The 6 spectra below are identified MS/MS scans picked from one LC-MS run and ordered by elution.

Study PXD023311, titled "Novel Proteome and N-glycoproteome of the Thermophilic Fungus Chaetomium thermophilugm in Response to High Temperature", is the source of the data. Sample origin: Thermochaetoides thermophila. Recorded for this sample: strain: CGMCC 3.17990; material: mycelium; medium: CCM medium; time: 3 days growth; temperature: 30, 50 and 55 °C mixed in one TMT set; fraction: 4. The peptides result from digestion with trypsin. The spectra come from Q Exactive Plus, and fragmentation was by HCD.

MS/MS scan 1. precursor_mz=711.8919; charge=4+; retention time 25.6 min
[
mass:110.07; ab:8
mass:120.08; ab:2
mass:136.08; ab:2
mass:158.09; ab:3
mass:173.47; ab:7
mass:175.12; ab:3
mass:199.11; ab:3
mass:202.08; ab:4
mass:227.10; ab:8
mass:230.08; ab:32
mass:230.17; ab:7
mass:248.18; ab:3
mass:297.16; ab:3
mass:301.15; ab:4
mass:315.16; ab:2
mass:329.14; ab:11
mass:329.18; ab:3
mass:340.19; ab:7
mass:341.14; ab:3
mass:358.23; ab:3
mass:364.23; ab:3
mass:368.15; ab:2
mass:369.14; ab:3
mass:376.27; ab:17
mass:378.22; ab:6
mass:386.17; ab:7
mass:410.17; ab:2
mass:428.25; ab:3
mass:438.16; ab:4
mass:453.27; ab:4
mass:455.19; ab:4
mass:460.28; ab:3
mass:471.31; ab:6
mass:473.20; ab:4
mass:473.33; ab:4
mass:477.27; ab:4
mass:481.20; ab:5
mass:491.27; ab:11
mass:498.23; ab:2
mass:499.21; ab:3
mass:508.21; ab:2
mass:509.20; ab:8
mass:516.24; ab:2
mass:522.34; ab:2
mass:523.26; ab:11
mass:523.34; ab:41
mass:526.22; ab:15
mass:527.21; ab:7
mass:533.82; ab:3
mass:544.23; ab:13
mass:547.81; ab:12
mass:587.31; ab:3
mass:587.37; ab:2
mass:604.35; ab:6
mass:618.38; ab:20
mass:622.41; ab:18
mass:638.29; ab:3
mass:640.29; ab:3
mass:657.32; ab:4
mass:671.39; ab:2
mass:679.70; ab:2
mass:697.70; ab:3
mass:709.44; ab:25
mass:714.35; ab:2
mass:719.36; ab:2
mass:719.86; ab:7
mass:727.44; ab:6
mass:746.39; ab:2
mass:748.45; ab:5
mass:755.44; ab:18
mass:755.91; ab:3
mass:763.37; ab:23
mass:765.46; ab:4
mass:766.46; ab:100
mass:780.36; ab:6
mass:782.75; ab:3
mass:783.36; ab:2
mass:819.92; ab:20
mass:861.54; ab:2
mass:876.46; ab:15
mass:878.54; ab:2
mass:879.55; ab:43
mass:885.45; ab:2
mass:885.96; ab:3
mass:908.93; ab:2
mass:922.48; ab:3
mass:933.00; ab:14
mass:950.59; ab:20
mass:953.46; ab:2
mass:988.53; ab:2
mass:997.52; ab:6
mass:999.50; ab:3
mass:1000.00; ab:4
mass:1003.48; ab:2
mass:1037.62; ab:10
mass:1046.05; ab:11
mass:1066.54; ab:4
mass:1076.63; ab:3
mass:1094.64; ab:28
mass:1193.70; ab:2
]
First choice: [TMT6plex]-QLFHPELLISGK[TMT6plex]EDAANNYAR - 99%
Cleavages seen: 10 of 20
Stretches of unproven order: P5-E6, I9-S10, G11-N17, N18-A20
Fragment ions: 110.07 is H immonium, 120.08 is F immonium, 136.08 is Y immonium, 158.09 is y1-NH3+, 175.12 is y1+, 230.17 is cleaved tag, 358.23 is b1+, 378.22 is b4++, 471.31 is b2+, 491.27 is b6++, 523.26 is y4+, 547.81 is b7++, 604.35 is b8++, 618.38 is b3+, 719.36 is y11++, 727.44 is a4+, 755.44 is b4+

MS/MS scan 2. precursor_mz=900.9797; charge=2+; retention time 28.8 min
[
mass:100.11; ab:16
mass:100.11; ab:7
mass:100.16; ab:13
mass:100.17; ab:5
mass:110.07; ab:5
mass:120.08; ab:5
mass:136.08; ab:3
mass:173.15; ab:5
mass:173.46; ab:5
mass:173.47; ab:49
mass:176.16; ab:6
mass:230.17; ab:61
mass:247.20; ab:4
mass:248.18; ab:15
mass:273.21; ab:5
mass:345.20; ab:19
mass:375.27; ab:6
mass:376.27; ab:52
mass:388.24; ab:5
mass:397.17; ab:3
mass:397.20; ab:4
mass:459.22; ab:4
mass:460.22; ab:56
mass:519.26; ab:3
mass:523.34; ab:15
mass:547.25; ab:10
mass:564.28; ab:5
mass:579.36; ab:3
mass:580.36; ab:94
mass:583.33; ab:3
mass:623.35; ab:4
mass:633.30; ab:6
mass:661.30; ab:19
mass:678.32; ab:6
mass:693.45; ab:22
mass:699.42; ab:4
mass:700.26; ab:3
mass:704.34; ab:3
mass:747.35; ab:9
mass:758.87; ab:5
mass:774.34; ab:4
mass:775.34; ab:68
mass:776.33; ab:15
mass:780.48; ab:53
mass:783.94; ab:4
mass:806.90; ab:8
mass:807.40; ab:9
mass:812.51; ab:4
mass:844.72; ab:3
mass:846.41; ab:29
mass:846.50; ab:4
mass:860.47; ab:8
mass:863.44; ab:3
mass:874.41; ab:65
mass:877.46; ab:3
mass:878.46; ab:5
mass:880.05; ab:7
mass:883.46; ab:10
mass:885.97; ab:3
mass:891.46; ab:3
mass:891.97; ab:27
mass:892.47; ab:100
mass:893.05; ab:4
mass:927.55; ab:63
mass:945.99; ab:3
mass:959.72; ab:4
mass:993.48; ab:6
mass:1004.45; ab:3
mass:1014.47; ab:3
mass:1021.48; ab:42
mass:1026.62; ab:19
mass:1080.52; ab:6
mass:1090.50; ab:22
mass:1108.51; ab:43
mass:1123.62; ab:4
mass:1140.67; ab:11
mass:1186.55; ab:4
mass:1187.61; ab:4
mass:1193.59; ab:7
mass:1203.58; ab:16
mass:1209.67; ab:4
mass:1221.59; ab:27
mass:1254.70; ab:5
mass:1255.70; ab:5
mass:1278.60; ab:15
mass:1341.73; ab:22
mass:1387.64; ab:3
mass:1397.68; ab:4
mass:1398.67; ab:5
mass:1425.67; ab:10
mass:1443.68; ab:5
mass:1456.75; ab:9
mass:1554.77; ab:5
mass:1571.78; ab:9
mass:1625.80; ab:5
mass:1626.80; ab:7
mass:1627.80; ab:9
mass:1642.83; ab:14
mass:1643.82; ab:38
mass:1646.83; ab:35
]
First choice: [TMT6plex]-DDSNNVFSIGFK[TMT6plex] - 99%
Cleavages seen: 11 of 11
Stretches of unproven order: none
Fragment ions: 120.08 is F immonium, 230.17 is cleaved tag, 345.20 is b1+, 376.27 is y1+, 460.22 is b2+, 519.26 is a3+, 523.34 is y2+, 547.25 is b3+, 580.36 is y3+, 633.30 is a4+, 661.30 is b4+, 693.45 is y4+, 747.35 is a5+, 775.34 is b5+, 780.48 is y5+, 846.41 is a6+, 874.41 is b6+, 891.97 is parent-H2O++, 892.47 is parent-NH3++, 927.55 is y6+, 993.48 is a7+, 1004.45 is b7-NH3+, 1021.48 is b7+, 1026.62 is y7+, 1080.52 is a8+, 1090.50 is b8-H2O+, 1108.51 is b8+, 1123.62 is y8-NH3+, 1140.67 is y8+, 1193.59 is a9+, 1203.58 is b9-H2O+, 1221.59 is b9+, 1254.70 is y9+, 1255.70 is y9+ M+1, 1278.60 is b10+, 1341.73 is y10+, 1397.68 is a11+, 1425.67 is b11+, 1456.75 is y11+

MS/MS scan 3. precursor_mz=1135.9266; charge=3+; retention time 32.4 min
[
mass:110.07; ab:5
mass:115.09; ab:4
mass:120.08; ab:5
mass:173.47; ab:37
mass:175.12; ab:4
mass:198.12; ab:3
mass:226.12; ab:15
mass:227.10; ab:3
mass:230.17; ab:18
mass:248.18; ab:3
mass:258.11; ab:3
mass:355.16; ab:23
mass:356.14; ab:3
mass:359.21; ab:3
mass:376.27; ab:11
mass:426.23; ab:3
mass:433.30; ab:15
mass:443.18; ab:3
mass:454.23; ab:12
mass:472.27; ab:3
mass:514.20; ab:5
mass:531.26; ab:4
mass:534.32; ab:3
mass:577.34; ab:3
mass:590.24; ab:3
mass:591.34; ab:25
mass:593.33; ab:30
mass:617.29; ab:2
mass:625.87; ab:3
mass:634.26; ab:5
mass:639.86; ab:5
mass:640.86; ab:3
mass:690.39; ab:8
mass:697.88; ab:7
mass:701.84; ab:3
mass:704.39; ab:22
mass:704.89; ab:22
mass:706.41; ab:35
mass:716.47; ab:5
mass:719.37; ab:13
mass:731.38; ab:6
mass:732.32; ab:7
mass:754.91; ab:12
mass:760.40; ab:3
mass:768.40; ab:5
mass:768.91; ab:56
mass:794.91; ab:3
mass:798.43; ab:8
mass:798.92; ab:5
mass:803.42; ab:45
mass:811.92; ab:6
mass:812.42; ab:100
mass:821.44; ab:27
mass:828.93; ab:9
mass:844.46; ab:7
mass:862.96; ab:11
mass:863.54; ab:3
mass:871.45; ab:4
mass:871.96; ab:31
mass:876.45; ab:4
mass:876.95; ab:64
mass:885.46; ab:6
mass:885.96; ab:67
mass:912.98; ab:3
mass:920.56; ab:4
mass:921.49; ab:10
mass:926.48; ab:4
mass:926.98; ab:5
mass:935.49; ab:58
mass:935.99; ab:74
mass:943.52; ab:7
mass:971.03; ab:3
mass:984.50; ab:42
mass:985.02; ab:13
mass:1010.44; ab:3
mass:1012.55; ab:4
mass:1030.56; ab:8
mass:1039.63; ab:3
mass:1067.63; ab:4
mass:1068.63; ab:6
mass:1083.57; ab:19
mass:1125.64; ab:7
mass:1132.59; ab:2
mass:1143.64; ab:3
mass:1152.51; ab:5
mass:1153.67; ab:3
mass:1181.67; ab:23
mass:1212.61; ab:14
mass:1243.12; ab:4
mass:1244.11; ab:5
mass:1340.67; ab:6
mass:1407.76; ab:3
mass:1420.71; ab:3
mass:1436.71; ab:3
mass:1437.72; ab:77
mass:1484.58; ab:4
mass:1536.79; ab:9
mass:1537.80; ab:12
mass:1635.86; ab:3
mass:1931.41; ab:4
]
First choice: [TMT6plex]-EK[TMT6plex]FGFNPEESFVVPQEVYDLC[Carbamidomethyl]GK[TMT6plex] - 99%
Cleavages seen: 22 of 22
Stretches of unproven order: none
Fragment ions: 120.08 is F immonium, 198.12 is internal PQ-CO, 226.12 is internal PQ, 227.10 is internal PE, 230.17 is cleaved tag, 258.11 is internal QE, 355.16 is internal PQE, 356.14 is internal PEE, 359.21 is b1+, 376.27 is y1+, 433.30 is y2+, 443.18 is internal PEES, 454.23 is internal VPQE, 534.32 is b5++, 590.24 is internal PEESF, 591.34 is b6++, 593.33 is y3+, 617.29 is internal PQEVY, 639.86 is b7++, 704.39 is b8++, 704.89 is b8++ M+1, 706.41 is y4+, 716.47 is b2+, 719.37 is y10++, 732.32 is internal PQEVYD, 760.40 is b9-NH3++, 768.91 is b9++, 812.42 is b10++, 821.44 is y5+, 863.54 is b3+, 876.95 is b11-H2O++, 885.96 is b11++, 920.56 is b4+, 926.48 is b12-H2O++, 926.98 is b12-NH3++, 935.49 is b12++, 935.99 is b12++ M+1, 984.50 is y6+, 985.02 is b13++, 1039.63 is a5+, 1067.63 is b5+, 1083.57 is y7+, 1153.67 is a6+, 1181.67 is b6+, 1212.61 is y8+, 1340.67 is y9+, 1407.76 is b8+, 1437.72 is y10+, 1635.86 is y12+

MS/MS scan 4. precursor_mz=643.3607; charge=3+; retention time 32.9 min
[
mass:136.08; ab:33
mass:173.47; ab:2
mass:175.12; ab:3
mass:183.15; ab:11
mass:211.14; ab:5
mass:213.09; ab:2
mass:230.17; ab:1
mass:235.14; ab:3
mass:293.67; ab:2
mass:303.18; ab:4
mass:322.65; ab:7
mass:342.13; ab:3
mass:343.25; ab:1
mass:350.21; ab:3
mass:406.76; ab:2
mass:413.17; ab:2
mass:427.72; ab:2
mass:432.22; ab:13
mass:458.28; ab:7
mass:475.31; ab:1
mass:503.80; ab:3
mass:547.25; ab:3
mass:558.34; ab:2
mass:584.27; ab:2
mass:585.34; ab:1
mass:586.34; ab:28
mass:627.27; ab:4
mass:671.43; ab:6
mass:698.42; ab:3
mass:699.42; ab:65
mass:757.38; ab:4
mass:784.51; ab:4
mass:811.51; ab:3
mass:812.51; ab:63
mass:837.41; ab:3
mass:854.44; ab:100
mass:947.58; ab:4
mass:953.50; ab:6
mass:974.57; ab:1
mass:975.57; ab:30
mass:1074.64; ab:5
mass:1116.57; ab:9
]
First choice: [TMT6plex]-LDQLIYVPLPDEAGR - 99%
Cleavages seen: 13 of 14
Stretches of unproven order: A13-G14
Fragment ions: 136.08 is Y immonium, 175.12 is y1+, 183.15 is internal PL-CO, 211.14 is internal PL, 213.09 is internal PD, 230.17 is cleaved tag, 303.18 is y3+, 322.65 is y6++, 342.13 is internal PDE, 343.25 is b1+, 413.17 is internal PDEA, 427.72 is y8++, 432.22 is y4+, 458.28 is b2+, 547.25 is y5+, 558.34 is a3+, 586.34 is b3+, 627.27 is y6-NH3+, 671.43 is a4+, 699.42 is b4+, 757.38 is y7+, 784.51 is a5+, 812.51 is b5+, 837.41 is y8-NH3+, 854.44 is y8+, 947.58 is a6+, 953.50 is y9+, 975.57 is b6+, 1074.64 is b7+, 1116.57 is y10+

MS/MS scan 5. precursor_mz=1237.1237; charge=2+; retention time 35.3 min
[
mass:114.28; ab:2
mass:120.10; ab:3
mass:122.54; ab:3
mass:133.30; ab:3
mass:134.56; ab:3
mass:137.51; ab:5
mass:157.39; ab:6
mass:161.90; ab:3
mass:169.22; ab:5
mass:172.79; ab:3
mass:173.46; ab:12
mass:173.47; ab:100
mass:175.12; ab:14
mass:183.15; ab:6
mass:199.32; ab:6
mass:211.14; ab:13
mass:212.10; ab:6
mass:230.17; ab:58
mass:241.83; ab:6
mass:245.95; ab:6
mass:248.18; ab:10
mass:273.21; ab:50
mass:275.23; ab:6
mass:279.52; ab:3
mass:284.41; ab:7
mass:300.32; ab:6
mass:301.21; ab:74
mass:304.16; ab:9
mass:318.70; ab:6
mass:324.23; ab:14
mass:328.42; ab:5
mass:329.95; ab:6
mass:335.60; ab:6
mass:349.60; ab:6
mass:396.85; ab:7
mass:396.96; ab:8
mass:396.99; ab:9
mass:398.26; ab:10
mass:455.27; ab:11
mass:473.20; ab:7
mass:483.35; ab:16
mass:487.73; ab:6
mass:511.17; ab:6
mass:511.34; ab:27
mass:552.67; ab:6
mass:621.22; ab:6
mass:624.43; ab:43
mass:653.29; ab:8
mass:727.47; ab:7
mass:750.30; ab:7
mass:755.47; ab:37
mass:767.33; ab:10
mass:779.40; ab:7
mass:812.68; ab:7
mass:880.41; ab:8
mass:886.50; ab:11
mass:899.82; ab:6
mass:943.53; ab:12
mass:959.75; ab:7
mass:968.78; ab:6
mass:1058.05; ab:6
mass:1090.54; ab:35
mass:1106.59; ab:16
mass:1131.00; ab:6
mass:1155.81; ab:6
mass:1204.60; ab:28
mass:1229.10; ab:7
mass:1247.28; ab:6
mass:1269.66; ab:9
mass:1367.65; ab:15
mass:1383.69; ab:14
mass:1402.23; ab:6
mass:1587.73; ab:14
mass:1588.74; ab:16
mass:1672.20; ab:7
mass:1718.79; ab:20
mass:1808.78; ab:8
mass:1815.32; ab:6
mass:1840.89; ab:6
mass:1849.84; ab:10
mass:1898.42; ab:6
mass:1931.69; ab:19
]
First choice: [TMT6plex]-APILMMGYYNPLLNYGEER - 99%
Cleavages seen: 15 of 18
Stretches of unproven order: P11-L12, Y15-E17
Fragment ions: 175.12 is y1+, 183.15 is internal PI-CO, 211.14 is internal PI, 212.10 is internal NP, 230.17 is cleaved tag, 273.21 is a1+, 301.21 is b1+, 304.16 is y2+, 324.23 is internal PIL, 398.26 is b2+, 455.27 is internal PILM, 473.20 is y4-NH3+, 483.35 is a3+, 511.34 is b3+, 624.43 is b4+, 653.29 is y5+, 750.30 is y6-NH3+, 755.47 is b5+, 767.33 is y6+, 880.41 is y7+, 886.50 is b6+, 943.53 is b7+, 1090.54 is y9+, 1106.59 is b8+, 1204.60 is y10+, 1269.66 is b9+, 1367.65 is y11+, 1383.69 is b10+, 1587.73 is y13+, 1588.74 is y13+ M+1, 1718.79 is y14+, 1849.84 is y15+

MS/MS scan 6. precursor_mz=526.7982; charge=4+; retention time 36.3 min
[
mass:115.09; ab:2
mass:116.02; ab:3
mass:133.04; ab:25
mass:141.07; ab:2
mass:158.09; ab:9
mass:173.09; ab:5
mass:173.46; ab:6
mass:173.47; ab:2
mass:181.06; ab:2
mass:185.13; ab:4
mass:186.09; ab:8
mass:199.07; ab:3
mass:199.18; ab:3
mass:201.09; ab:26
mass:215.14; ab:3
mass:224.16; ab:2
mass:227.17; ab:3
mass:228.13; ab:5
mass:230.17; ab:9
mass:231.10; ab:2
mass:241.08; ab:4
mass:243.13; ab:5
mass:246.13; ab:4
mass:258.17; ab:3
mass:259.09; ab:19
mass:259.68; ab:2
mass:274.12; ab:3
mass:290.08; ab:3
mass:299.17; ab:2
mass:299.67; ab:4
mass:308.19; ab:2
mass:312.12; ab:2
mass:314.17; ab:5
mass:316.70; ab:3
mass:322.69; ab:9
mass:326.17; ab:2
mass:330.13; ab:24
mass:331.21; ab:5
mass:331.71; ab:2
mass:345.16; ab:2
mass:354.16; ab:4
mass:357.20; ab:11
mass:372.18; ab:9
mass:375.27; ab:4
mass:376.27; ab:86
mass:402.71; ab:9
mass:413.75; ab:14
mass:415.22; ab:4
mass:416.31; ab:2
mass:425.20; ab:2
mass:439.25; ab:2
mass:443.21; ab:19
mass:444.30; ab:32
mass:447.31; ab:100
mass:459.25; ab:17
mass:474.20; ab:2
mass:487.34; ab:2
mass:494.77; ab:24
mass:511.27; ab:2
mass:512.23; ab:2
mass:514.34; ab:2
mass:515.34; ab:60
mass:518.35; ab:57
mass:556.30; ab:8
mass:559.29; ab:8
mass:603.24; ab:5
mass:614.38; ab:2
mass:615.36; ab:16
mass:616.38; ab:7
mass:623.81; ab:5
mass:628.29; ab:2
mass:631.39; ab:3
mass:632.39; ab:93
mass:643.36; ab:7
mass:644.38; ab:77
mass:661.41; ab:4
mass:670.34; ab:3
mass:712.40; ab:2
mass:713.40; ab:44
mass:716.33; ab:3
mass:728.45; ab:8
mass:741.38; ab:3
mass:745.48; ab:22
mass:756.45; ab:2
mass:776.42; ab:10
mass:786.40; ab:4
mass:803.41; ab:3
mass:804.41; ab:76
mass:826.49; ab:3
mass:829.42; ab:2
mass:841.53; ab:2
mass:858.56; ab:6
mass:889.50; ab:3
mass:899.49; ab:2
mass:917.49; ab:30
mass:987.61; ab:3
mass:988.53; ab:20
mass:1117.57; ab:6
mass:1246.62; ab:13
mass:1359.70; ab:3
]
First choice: [TMT6plex]-TIAEC[Carbamidomethyl]LAEELINAAK[TMT6plex] - 99%
Cleavages seen: 14 of 14
Stretches of unproven order: none
Fragment ions: 133.04 is C(cam) immonium, 158.09 is internal NA-CO, 173.09 is internal AE-CO, 185.13 is internal IA, 186.09 is internal NA, 199.18 is internal LI-CO, 201.09 is internal AE, 215.14 is internal EL-CO, 224.16 is y2++, 227.17 is internal LI, 228.13 is internal IN, 230.17 is cleaved tag, 231.10 is internal EE-CO, 241.08 is internal EE-H2O, 243.13 is internal EL, 246.13 is internal C[Carbamidomethyl]L-CO, 259.09 is internal EE, 259.68 is y3++, 274.12 is internal C[Carbamidomethyl]L, 290.08 is internal EC[Carbamidomethyl], 299.17 is internal INA, 308.19 is y4-NH3++, 312.12 is internal AEE-H2O, 314.17 is internal IAE, 316.70 is y4++, 330.13 is internal AEE, 331.21 is b1+, 345.16 is internal C[Carbamidomethyl]LA, 354.16 is internal EEL-H2O, 372.18 is internal EEL, 376.27 is y1+, 416.31 is a2+, 443.21 is internal LAEE, 444.30 is b2+, 447.31 is y2+, 474.20 is internal IAEC[Carbamidomethyl], 487.34 is a3+, 515.34 is b3+, 518.35 is y3+, 614.38 is y4-H2O+, 615.36 is y4-NH3+, 616.38 is a4+, 632.39 is y4+, 644.38 is b4+, 728.45 is y5-NH3+, 745.48 is y5+, 776.42 is a5+, 786.40 is b5-H2O+, 804.41 is b5+, 841.53 is y6-NH3+, 858.56 is y6+, 889.50 is a6+, 899.49 is b6-H2O+, 917.49 is b6+, 987.61 is y7+, 988.53 is b7+, 1117.57 is b8+, 1246.62 is b9+, 1359.70 is b10+